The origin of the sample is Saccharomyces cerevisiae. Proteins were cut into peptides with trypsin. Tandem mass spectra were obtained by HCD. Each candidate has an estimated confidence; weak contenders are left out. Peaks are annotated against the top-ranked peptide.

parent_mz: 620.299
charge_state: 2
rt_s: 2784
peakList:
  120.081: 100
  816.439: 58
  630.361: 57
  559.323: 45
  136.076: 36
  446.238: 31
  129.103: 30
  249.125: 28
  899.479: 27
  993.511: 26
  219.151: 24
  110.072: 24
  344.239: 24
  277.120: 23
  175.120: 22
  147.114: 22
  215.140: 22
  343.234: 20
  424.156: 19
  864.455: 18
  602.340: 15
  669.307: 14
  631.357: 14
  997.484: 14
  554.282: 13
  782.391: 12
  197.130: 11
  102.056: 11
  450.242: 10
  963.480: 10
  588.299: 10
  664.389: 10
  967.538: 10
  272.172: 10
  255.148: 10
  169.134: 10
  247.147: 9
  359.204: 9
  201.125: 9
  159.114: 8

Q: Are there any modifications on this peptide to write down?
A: Yes, modified as follows: oxidation on M3.

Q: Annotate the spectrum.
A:
ion	m/z
y1	175.120
y2	272.172
y3	359.204
y4	446.238
y5	559.323
y6	630.361
y7	816.439
y8	963.480
b2	277.120
b3	424.156
y2-NH3	255.148
y8-CH4SO	899.479
a2	249.125
parent-CH4SO²⁺	588.299
LS internal	201.125
imm E	102.056
imm F	120.081

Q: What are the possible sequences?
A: FEM[+15.9949]WALSSPR
ID confidence: very strong
Not ruled out: -

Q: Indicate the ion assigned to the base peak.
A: Peak m/z 120.081 -> imm F: the immonium ion of phenylalanine.

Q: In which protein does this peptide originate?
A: Malonyl CoA-acyl carrier protein transacylase, mitochondrial (MCT1, Q12283), residues 153 to 162.